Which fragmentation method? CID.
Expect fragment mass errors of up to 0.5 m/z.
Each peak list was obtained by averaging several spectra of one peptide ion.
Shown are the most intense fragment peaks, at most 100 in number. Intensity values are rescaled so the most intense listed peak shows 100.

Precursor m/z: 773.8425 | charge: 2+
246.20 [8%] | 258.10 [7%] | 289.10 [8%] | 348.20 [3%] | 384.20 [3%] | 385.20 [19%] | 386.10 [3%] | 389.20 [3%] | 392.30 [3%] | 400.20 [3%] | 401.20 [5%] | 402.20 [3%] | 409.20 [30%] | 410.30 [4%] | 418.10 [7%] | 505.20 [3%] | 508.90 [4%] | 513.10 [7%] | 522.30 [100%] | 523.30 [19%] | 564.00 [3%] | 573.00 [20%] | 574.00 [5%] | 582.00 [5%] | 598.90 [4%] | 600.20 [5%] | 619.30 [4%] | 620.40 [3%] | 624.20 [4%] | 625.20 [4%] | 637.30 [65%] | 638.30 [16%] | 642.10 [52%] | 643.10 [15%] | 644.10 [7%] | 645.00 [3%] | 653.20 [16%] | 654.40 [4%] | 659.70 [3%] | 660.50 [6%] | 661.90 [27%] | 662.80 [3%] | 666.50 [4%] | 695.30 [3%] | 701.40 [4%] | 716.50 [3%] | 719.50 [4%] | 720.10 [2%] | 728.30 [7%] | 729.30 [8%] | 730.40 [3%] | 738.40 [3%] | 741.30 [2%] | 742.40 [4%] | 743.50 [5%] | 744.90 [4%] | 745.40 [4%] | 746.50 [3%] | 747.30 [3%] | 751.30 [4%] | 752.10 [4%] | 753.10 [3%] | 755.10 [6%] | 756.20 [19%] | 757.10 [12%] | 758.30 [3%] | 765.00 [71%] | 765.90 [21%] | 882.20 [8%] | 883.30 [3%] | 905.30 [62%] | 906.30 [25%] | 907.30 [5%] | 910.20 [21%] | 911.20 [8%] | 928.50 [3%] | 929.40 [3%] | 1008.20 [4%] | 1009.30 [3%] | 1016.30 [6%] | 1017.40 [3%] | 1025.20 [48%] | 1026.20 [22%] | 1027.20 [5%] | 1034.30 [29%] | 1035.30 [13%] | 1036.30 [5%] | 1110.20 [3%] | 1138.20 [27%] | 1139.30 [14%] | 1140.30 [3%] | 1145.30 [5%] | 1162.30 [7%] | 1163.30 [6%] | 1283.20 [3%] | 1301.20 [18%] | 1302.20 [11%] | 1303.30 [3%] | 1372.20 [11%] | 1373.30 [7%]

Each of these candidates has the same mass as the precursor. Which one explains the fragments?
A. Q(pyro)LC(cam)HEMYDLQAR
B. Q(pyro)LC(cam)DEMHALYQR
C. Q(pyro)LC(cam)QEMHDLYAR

C
Number of matched b and y ions: 11 for A, 5 for B and 17 for C.

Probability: 99%
Peak labels:
  522.30 y4
  765.00 precursor-H2O²⁺
  637.30 y5
  905.30 y7
  642.10 b5
  1025.20 b8
  409.20 y3
  1034.30 y8
  661.90 y10²⁺
  1138.20 b9
  906.30 y7 iso1
  1026.20 b8 iso1
  910.20 b7
  385.20 b3
  756.20 b6-NH3 or y6-H2O
  523.30 y4 iso1
  1301.20 b10
  638.30 y5 iso1
  643.10 b5 iso1
  1139.30 b9 iso1
  1035.30 y8 iso1
  1372.20 b11
  1302.20 b10 iso1
  911.20 b7 iso1
  882.20 a7
  246.20 y2
  1373.30 b11 iso1
  513.10 b4
  1162.30 y9
  755.10 b6-H2O
  1016.30 y8-H2O
  1163.30 y9 iso1
  410.30 y3 iso1
  1008.20 b8-NH3
  625.20 b5-NH3
  624.20 b5-H2O
  386.10 b3 iso1
  505.20 y4-NH3